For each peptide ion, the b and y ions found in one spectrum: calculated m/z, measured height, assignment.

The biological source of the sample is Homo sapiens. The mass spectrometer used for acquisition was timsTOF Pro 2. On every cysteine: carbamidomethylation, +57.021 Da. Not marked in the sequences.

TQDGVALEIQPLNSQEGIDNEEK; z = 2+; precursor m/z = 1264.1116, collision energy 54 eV
{276.155, 53} = y2
{405.198, 92} = y3
{501.230, 99} = b5
{519.241, 76} = y4
{572.267, 72} = b6
{634.268, 32} = y5
{685.352, 50} = b7
{804.373, 67} = y7
{814.394, 84} = b8
{927.478, 61} = b9
{933.416, 80} = y8
{1055.537, 25} = b10
{1061.475, 62} = y9
{1148.507, 100} = y10
{1152.589, 46} = b11
{1262.550, 38} = y11
{1265.674, 40} = b12
{1472.686, 7} = y13
{1600.745, 18} = y14

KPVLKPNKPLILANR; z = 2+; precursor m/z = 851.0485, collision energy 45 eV
{325.223, 93} = b3
{360.199, 93} = y3
{438.307, 96} = b4
{473.283, 100} = y4
{566.402, 69} = b5
{663.455, 56} = b6
{796.504, 84} = y7
{924.599, 26} = y8
{1038.642, 35} = y9
{1115.730, 62} = b10
{1135.695, 32} = y10
{1263.790, 49} = y11

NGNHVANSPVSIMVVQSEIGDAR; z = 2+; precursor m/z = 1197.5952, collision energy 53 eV
{361.183, 64} = y3
{423.173, 60} = b4
{522.242, 64} = b5
{531.289, 39} = y5
{593.279, 68} = b6
{660.331, 82} = y6
{707.322, 100} = b7
{794.354, 84} = b8
{875.422, 55} = y8
{974.490, 48} = y9
{990.475, 41} = b10
{1321.632, 14} = b13
{1420.700, 85} = b14
{1519.769, 30} = b15